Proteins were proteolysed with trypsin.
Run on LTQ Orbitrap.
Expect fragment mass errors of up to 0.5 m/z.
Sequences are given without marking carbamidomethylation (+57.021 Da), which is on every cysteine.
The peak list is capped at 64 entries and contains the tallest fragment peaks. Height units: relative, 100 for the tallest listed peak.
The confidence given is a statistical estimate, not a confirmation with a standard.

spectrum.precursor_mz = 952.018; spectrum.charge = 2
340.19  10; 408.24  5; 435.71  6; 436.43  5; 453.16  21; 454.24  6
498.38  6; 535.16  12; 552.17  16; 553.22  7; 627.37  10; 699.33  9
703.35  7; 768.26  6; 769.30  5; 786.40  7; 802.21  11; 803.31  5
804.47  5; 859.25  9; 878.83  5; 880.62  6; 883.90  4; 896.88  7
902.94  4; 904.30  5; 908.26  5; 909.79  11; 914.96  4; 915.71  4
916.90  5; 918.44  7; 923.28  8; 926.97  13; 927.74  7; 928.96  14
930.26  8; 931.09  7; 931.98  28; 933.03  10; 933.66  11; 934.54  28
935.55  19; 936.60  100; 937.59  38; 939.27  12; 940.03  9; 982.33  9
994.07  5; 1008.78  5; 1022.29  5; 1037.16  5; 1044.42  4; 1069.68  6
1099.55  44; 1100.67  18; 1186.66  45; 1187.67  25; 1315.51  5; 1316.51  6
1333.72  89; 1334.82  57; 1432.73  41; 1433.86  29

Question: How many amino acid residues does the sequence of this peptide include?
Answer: Number of residues: 17.

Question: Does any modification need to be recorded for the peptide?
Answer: No modification to report.

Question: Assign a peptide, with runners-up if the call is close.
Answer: SVNGLVFSYPIVETIHK (confidence 99%)

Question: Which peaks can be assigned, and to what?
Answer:
936.60: y8
1333.72: y11
1334.82: y11 M+1
1186.66: y10
1099.55: y9
1432.73: y12
937.59: y8 M+1
1433.86: y12 M+1
1187.67: y10 M+1
453.16: b5-H2O
1100.67: y9 M+1
802.21: y14++
340.19: b4-H2O
627.37: y5
859.25: y15++
699.33: b7-H2O
786.40: b8-H2O
498.38: y4
804.47: b8

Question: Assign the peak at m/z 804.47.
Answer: mz=804.47; ion=b8; description=the first 8 residues (SVNGLVFS), charge 1+

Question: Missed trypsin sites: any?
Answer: None present.